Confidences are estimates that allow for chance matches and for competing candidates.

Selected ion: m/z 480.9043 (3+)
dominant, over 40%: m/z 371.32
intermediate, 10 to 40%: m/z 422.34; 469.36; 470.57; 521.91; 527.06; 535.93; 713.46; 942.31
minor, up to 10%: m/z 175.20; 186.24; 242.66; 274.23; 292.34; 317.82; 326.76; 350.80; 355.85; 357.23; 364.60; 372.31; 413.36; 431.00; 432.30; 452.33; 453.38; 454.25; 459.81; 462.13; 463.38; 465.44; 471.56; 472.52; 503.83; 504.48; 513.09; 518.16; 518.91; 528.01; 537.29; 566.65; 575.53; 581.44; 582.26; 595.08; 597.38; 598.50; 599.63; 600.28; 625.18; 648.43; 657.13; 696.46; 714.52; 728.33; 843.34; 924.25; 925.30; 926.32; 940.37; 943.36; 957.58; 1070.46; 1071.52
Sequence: KYGMTM(+15.99)DNLPVR, 60%; or KYGM(+15.99)TMDNLPVR, 40%
Same sequence; the site is what is uncertain.
Precursor neutral mass: 1439.691 Da
Labelled peaks (top candidate): [(371.32, "y3"), (527.06, "b9-H2O++"), (535.93, "b9++"), (713.46, "y6"), (422.34, "b7++"), (372.31, "y3 isotope"), (186.24, "y3++"), (598.50, "y5"), (696.46, "y6-NH3"), (728.33, "b6"), (1070.46, "b9"), (657.13, "y11++"), (714.52, "y6 isotope"), (843.34, "b7"), (431.00, "y7++"), (599.63, "y5 isotope"), (1071.52, "b9 isotope")]

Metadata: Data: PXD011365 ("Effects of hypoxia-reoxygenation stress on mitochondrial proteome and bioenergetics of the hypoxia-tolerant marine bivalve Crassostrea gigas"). This one is from Magallana gigas. Sample conditions: material: gill mitochondria. Proteins were subjected to digestion with trypsin. The spectra were recorded with CID fragmentation. Fragment tolerance: 0.5 m/z.